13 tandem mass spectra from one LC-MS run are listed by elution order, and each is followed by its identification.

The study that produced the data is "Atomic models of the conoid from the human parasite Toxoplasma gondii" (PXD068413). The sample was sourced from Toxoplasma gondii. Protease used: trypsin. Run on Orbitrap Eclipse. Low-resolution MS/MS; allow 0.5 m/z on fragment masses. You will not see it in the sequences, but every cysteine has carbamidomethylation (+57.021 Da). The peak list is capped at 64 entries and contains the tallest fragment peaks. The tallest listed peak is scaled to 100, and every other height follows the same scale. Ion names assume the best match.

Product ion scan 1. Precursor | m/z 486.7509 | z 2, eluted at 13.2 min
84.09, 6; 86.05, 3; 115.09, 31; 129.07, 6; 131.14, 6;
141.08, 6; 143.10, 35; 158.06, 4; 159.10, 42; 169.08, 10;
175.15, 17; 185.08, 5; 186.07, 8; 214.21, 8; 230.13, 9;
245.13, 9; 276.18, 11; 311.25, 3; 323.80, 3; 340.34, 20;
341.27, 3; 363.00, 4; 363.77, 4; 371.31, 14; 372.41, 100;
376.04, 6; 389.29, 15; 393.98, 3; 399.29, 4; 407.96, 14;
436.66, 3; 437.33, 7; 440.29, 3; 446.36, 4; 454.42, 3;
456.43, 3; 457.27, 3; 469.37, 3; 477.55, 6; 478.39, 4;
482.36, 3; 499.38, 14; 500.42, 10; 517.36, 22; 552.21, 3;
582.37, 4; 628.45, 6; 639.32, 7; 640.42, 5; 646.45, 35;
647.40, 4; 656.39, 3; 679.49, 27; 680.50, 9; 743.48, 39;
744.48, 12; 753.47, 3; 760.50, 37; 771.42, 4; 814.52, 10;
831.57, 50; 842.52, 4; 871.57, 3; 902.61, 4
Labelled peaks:
175.15	y1 +R
371.31	y3 +PV
499.38	y4 +Q
646.45	y5 +M[Oxidation]
323.80	y5 2+
743.48	y6 +P
372.41	y6 2+
814.52	y7 +A
407.96	y7 2+
871.57	y8 +G
159.10	b2 +TG
230.13	b3 +A
158.06	y1-NH3
482.36	y4-NH3
141.08	b2-H2O
131.14	a2
647.40	y5 13C
744.48	y6 13C
Potential peptides:
1. TGAPM[Oxidation]QPVR (high, 99%)
Cleavages seen: 7 of 8; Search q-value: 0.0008; Order not fixed by the main ion series: P7-V8

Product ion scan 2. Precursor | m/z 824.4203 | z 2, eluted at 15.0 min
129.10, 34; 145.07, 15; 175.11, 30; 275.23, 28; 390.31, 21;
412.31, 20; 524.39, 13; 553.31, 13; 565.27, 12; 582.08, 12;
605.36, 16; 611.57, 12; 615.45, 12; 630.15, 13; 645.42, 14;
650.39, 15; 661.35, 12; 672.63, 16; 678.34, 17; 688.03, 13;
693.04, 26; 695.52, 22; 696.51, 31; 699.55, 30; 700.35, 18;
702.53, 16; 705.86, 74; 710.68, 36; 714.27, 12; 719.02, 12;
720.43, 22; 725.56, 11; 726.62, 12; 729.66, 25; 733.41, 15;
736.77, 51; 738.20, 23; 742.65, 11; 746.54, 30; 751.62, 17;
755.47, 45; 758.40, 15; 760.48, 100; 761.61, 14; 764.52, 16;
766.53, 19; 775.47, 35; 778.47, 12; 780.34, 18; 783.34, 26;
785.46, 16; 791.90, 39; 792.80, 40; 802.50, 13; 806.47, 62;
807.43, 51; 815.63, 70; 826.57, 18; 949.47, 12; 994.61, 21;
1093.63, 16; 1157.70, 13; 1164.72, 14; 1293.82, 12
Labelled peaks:
275.23	y2 +KK
390.31	y3 +D
699.55	y6 +PVL
994.61	y9 +GTH
1157.70	y10 +Y
949.47	b10
751.62	b15 2+
129.10	y1-H2O
145.07	a2
815.63	prec-H2O 2+
700.35	y6 13C
Potential peptides:
1. TASSGSYGTHPVLDKK (fairly high, 90%)
Cleavages seen: 6 of 15; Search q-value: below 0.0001; Order not fixed by the main ion series: T1-S6, G8-H10, P11-L13

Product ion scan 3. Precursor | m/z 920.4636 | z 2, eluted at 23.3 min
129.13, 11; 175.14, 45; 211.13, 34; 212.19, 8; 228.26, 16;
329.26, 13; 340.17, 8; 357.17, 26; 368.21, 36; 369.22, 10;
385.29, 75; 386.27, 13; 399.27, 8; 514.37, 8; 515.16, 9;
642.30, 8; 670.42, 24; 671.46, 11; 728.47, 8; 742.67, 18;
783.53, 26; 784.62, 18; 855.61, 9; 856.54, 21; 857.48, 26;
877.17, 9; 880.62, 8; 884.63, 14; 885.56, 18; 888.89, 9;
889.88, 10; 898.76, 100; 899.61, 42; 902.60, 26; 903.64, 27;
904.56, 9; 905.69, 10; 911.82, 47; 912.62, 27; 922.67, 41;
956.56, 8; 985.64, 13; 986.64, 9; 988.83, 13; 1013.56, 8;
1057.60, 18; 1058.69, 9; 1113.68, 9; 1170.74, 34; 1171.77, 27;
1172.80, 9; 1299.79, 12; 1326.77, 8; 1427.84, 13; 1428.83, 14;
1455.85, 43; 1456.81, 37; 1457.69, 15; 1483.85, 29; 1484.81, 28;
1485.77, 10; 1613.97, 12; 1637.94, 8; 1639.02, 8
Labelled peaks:
175.14	y1 +R
385.29	y3 +PL
514.37	y4 +E
783.53	y7 +PTA
884.63	y8 +T
985.64	y9 +T
1113.68	y11 +GA
1170.74	y12 +G
1299.79	y13 +E
1483.85	y15 +PS
742.67	y15 2+
228.26	b2 +AR
357.17	b3 +E
670.42	b6 +PSE
855.61	b9 +GGA
956.56	b10 +T
1057.60	b11 +T
1326.77	b14 +PTA
1455.85	b15 +E
728.47	b15 2+
211.13	b2-NH3
340.17	b3-NH3
329.26	a3
642.30	a6
1637.94	a17
911.82	prec-H2O 2+
386.27	y3 13C
671.46	b6 13C
986.64	y9 13C
1058.69	b11 13C
1171.77	y12 13C
1456.81	b15 13C
1484.81	y15 13C
Potential peptides:
1. AREPSEGGATTPTAEPLR (high, 99%)
Cleavages seen: 11 of 17; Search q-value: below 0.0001; Order not fixed by the main ion series: A1-R2, P4-S5, G8-A9, P12-A14, P16-L17

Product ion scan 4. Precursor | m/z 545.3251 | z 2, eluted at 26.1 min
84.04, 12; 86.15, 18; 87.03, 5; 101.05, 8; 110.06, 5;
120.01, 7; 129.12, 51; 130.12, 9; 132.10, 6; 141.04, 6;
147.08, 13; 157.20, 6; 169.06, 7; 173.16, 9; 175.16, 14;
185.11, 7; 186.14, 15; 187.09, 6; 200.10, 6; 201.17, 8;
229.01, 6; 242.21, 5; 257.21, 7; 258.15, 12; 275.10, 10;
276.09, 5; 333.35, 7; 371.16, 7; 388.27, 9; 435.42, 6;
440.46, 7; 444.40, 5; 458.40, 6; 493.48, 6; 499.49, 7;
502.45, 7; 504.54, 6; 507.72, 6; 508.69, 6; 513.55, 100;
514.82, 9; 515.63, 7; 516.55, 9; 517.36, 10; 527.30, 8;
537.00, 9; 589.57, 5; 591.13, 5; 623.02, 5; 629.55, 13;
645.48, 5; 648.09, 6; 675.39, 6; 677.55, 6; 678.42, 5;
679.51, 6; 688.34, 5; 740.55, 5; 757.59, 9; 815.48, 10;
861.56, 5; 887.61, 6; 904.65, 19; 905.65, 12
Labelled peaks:
147.08	y1 +K
275.10	y2 +Q
388.27	y3 +I
629.55	y5 +LQ
757.59	y6 +Q
904.65	y7 +F
186.14	b2 +GK
333.35	b3 +F
815.48	b7
129.12	y1-H2O
257.21	y2-H2O
258.15	y2-NH3
887.61	y7-NH3
169.06	b2-NH3
86.15	Imm-L/I
120.01	Imm-F
905.65	y7 13C
Potential peptides:
1. GKFQLQIQK (high, 99%)
Cleavages seen: 6 of 8; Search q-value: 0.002; Order not fixed by the main ion series: G1-K2, L5-Q6

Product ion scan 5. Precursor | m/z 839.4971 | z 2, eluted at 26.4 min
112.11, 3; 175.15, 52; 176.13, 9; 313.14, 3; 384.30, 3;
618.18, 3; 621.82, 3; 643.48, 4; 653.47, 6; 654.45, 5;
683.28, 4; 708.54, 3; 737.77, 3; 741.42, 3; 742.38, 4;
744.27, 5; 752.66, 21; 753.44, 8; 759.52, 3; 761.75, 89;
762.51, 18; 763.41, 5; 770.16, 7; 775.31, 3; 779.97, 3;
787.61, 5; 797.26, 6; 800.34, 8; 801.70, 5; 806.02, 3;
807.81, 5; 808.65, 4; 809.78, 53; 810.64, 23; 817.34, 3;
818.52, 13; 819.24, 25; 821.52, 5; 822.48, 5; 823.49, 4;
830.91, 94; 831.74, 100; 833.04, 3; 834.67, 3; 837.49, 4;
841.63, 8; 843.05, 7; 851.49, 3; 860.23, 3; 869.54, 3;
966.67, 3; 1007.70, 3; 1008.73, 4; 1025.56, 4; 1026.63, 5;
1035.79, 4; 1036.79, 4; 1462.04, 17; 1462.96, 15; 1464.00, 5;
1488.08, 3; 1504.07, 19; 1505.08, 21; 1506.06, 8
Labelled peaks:
175.15	y1 +R
643.48	y6
1025.56	y10
313.14	b3 +IAQ
384.30	b4 +A
653.47	b6 +LR
1035.79	b10
1504.07	b15
752.66	b15 2+
1008.73	y10-NH3
821.52	a8
830.91	prec-H2O 2+
1505.08	b15 13C
Potential peptides:
1. IAQALRPVGEAAAVRR (fairly high, 90%)
Cleavages seen: 5 of 15; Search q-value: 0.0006; Order not fixed by the main ion series: I1-Q3, L5-R6, P7-E10, A11-R15

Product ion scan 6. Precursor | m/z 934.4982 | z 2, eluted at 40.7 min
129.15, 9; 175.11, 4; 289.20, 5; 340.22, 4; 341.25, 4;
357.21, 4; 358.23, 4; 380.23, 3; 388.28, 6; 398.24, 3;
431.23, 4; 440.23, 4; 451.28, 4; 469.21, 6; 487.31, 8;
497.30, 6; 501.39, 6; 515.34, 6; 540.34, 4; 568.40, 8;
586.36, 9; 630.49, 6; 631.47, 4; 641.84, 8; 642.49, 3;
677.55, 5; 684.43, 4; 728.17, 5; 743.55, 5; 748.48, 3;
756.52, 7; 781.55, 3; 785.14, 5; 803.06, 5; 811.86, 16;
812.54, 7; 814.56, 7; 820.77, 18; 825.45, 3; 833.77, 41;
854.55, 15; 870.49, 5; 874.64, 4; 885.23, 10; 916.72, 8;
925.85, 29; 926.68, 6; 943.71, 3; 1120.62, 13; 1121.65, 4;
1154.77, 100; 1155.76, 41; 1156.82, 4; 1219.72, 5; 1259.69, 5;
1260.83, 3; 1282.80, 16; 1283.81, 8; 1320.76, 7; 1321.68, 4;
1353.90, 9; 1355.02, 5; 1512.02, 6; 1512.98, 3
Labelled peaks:
175.11	y1 +R
289.20	y3 +GG
388.28	y4 +V
501.39	y5 +I
630.49	y6 +E
743.55	y7 +I
814.56	y8 +A
943.71	y9 +E
1154.77	y11 +PN
1282.80	y12 +K
641.84	y12 2+
1353.90	y13 +A
677.55	y13 2+
728.17	y14 2+ +T
1512.02	y15 +G
756.52	y15 2+
820.77	y16 2+ +Q
885.23	y17 2+ +E
357.21	b3 +VEQ
515.34	b5 +GT
586.36	b6 +A
340.22	b3-NH3
497.30	b5-H2O
568.40	b6-H2O
487.31	a5
925.85	prec-H2O 2+
1155.76	y11 13C
1283.81	y12 13C
1355.02	y13 13C
1512.98	y15 13C
Potential peptides:
1. VEQGTAKPNEAIEIVGGR (high, 99%)
Cleavages seen: 15 of 17; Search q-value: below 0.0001; Order not fixed by the main ion series: P8-N9

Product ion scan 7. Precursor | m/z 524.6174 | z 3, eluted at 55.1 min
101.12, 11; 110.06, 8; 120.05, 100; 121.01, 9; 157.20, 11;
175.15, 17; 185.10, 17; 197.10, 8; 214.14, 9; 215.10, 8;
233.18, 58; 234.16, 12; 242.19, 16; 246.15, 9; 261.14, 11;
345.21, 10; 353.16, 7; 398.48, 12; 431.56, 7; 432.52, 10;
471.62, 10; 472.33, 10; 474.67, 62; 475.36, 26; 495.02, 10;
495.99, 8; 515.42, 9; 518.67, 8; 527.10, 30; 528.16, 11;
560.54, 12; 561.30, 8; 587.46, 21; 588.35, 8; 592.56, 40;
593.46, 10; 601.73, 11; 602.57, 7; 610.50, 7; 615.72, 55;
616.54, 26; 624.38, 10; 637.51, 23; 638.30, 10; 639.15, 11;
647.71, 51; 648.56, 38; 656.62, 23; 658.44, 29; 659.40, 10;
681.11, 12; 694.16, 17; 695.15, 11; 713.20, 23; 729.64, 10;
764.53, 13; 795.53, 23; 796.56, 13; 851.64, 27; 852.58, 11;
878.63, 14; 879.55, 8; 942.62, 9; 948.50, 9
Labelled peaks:
175.15	y1 +R
246.15	y2 +A
345.21	y3 +V
587.46	y5 +LE
658.44	y6 +A
795.53	y7 +H
398.48	y7 2+
942.62	y8 +M[Oxidation]
592.56	y10 2+ +LQ
656.62	y11 2+ +Q
713.20	y12 2+ +L
261.14	b2 +FL
157.20	y1-H2O
233.18	a2
110.06	Imm-H
120.05	Imm-F
588.35	y5 13C
659.40	y6 13C
796.56	y7 13C
Potential peptides:
1. FLQLQM[Oxidation]HALEVAR (high, 99%)
Cleavages seen: 10 of 12; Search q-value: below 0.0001; Order not fixed by the main ion series: L4-Q5, L9-E10

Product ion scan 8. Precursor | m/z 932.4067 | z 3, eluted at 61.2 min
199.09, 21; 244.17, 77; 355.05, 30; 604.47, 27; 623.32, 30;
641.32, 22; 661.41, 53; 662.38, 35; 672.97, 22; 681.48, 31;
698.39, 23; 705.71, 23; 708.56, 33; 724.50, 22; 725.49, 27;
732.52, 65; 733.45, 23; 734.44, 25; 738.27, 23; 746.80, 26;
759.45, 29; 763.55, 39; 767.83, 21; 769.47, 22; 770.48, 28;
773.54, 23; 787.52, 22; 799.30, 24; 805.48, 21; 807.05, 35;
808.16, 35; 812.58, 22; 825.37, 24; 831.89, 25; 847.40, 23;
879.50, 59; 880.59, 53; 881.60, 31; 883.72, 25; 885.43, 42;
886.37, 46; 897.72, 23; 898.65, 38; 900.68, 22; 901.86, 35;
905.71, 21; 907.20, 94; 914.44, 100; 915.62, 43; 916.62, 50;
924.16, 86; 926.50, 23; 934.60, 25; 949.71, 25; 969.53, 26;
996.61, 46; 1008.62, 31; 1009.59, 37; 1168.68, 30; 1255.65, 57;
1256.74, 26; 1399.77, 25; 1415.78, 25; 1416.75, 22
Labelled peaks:
244.17	y2 +PK
604.47	y5 +SCL
661.41	y6 +G
732.52	y7 +A
879.50	y8 +F
1008.62	y9 +E
1168.68	y10 +C
1255.65	y11 +S
1415.78	y12 +C
708.56	y12 2+
885.43	y15 2+ +PEQ
949.71	y17 2+ +AG
641.32	b7
799.30	b9 +TG
898.65	b10 +V
969.53	b11 +A
623.32	b7-H2O
724.50	b8-H2O
725.49	b8-NH3
1009.59	b12-NH3
805.48	b17-H2O 2+
926.50	prec-H2O 3+
733.45	y7 13C
1256.74	y11 13C
1416.75	y12 13C
Potential peptides:
1. EAPNTGATGVAGPEQCSCEFAGSCLPK (high, 99%)
Cleavages seen: 14 of 26; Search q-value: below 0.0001; Order not fixed by the main ion series: E1-A7, T8-G9, P13-Q15, S23-L25, P26-K27

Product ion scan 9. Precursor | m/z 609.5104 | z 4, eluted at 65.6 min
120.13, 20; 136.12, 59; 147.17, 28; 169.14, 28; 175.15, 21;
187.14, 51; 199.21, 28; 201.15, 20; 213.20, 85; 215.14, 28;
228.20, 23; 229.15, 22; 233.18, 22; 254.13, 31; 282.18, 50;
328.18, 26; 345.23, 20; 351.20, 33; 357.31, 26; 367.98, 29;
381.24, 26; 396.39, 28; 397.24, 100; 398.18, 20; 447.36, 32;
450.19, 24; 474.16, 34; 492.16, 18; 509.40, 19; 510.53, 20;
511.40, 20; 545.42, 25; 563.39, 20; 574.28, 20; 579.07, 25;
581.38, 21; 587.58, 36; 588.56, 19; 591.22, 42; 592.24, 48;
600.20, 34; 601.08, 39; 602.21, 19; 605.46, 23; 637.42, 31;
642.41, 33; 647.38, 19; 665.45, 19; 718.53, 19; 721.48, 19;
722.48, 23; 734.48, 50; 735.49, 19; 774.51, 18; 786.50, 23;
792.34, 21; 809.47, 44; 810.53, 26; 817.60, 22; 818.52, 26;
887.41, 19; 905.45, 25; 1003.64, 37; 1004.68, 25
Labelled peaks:
175.15	y1 +R
345.23	y3 +VA
474.16	y4 +E
637.42	y5 +Y
734.48	y6 +P
367.98	y6 2+
809.47	y13 2+
215.14	b2 +VD
601.08	b5 +PCE
228.20	y2-H2O
187.14	a2
818.52	y7-NH3 or b7
136.12	Imm-Y
602.21	b5 13C
735.49	y6 13C
Potential peptides:
1. VDPCECGYPEETYTPYEVAR (fairly high, 90%)
Cleavages seen: 8 of 19; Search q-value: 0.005; Order not fixed by the main ion series: V1-D2, P3-E5, C6-G7, Y8-T14, V18-A19

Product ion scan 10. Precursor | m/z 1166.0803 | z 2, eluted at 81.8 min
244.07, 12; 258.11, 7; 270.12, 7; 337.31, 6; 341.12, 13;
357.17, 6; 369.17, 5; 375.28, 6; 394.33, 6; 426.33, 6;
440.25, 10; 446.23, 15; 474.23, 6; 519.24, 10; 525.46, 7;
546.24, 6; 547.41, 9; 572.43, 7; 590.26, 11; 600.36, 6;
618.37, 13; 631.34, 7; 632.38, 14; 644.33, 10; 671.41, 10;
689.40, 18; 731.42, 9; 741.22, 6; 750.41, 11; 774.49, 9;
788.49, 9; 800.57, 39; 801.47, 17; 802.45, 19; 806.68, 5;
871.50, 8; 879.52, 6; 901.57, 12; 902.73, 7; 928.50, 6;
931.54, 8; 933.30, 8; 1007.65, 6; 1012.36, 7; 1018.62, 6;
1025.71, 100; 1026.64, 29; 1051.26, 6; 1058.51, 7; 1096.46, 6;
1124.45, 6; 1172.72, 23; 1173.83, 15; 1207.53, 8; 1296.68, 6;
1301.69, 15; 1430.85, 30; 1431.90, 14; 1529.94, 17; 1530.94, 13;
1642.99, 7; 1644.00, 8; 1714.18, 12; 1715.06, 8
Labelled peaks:
375.28	y3 +VEK
446.23	y4 +A
632.38	y6 +SV
800.57	y8 +PA
871.50	y9 +A
928.50	y10 +G
1025.71	y11 +P
1172.72	y12 +F
1301.69	y13 +E
1430.85	y14 +E
1529.94	y15 +V
1642.99	y16 +L
1714.18	y17 +A
519.24	b5
618.37	b6 +V
689.40	b7 +A
802.45	b8 +L
901.57	b9 +V
1007.65	y11-H2O
600.36	b6-H2O
671.41	b7-H2O
774.49	a8
801.47	y8 13C
902.73	b9 13C
1026.64	y11 13C
1173.83	y12 13C
1431.90	y14 13C
1530.94	y15 13C
1644.00	y16 13C
1715.06	y17 13C
Potential peptides:
1. ACETGVALVEEFPGAPASVAVEK (high, 99%)
Cleavages seen: 14 of 22; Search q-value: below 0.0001; Order not fixed by the main ion series: A1-G5, P16-A17, S18-V19, V21-K23

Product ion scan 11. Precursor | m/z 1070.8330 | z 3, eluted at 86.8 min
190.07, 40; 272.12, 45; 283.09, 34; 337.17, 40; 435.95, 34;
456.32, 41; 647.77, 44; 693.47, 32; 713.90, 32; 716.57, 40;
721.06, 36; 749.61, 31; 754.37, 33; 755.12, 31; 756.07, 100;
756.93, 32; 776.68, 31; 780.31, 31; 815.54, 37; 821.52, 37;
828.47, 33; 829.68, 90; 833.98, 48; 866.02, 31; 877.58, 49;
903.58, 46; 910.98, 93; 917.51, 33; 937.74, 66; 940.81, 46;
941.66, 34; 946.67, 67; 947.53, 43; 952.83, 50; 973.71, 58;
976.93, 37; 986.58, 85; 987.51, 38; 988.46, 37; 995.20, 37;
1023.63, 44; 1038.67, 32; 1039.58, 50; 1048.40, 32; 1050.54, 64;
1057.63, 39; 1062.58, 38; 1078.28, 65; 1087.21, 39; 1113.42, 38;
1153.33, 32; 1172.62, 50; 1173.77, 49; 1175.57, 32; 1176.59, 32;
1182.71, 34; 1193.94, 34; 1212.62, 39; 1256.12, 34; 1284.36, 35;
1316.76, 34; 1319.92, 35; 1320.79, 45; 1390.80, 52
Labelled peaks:
272.12	y2 +PR
986.58	y9
1057.63	y10 +A
1172.62	y11 +D
1390.80	y13 +AF
1050.54	y19 2+
693.47	b6
756.07	b13 2+
829.68	b14 2+ +F
910.98	b15 2+ +Y
946.67	b16 2+ +A
1113.42	b19 2+ +FDA
987.51	y9 13C
Potential peptides:
1. LEDPTHRDFLSQAFYAFDAPQTEGDSPR (fairly high, 90%)
Cleavages seen: 10 of 27; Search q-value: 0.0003; Order not fixed by the main ion series: L1-H6, R7-F9, L10-A13, P20-S26, P27-R28

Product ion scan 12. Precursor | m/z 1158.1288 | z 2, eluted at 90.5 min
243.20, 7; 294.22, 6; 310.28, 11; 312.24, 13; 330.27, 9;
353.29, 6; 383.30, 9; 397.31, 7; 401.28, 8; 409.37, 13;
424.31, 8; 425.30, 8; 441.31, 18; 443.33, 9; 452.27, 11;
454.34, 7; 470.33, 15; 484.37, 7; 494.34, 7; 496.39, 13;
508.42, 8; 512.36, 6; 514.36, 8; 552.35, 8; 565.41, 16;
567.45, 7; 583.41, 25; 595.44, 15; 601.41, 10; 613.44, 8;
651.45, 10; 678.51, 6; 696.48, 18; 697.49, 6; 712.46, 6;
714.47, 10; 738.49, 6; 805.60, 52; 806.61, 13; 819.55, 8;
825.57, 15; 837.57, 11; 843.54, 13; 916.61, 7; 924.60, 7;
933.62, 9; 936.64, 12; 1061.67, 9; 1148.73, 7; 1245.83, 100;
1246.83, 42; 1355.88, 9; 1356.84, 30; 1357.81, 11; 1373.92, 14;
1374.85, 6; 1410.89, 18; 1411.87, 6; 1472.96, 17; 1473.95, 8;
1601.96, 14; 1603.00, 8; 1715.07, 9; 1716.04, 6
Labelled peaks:
310.28	y2 +YK
409.37	y3 +V
508.42	y4 +V
595.44	y5 +S
805.60	y7 +PL
933.62	y8 +Q
1061.67	y10 +GA
1148.73	y11 +S
1245.83	y12 +P
1373.92	y13 +Q
1472.96	y14 +V
1601.96	y15 +E
1715.07	y16 +L
330.27	b3 +ETV
401.28	b4 +A
601.41	b6 +SL
714.47	b7 +L
843.54	b8 +E
916.61	y8-NH3
1355.88	y13-H2O
1356.84	y13-NH3
678.51	y13-H2O 2+
312.24	b3-H2O
383.30	b4-H2O
470.33	b5-H2O
583.41	b6-H2O
696.48	b7-H2O
825.57	b8-H2O
924.60	b9-H2O
806.61	y7 13C
1246.83	y12 13C
1357.81	y13-NH3 13C
1374.85	y13 13C
1473.95	y14 13C
1603.00	y15 13C
1716.04	y16 13C
Potential peptides:
1. ETVASLLEVQPSGAQPLSVVYK (high, 99%)
Cleavages seen: 15 of 21; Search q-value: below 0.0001; Order not fixed by the main ion series: E1-V3, S5-L6, G13-A14, P16-L17, Y21-K22

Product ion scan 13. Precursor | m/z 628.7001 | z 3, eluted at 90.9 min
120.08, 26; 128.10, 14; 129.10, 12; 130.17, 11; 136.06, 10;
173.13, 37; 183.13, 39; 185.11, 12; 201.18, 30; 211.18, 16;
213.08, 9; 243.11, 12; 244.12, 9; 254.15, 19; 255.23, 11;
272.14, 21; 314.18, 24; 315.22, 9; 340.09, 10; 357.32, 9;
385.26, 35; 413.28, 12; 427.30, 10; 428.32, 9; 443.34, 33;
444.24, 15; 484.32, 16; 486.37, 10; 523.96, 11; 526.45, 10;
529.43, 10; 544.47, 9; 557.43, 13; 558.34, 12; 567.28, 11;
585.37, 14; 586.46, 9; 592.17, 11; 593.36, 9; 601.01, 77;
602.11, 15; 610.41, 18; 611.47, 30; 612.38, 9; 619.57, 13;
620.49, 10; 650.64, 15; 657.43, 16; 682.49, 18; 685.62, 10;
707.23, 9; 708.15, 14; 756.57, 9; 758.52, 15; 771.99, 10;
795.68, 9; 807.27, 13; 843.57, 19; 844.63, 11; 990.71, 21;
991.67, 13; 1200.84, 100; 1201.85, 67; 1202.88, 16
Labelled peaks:
443.34	y4
558.34	y5 +D
657.43	y6 +V
756.57	y7 +V
843.57	y8 +S
990.71	y9 +F
1200.84	y11 +PL
601.01	y11 2+
650.64	y12 2+ +V
707.23	y13 2+ +L
807.27	y15 2+ +AE
201.18	b2 +VT
272.14	b3 +A
585.37	b6 +AEL
183.13	b2-H2O
173.13	a2
120.08	Imm-F
844.63	y8 13C
991.67	y9 13C
1201.85	y11 13C
Potential peptides:
1. VTAAELVPLFSVVDPAKK (high, 99%)
Cleavages seen: 11 of 17; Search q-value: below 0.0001; Order not fixed by the main ion series: V1-T2, A4-E5, P8-L9, P15-K18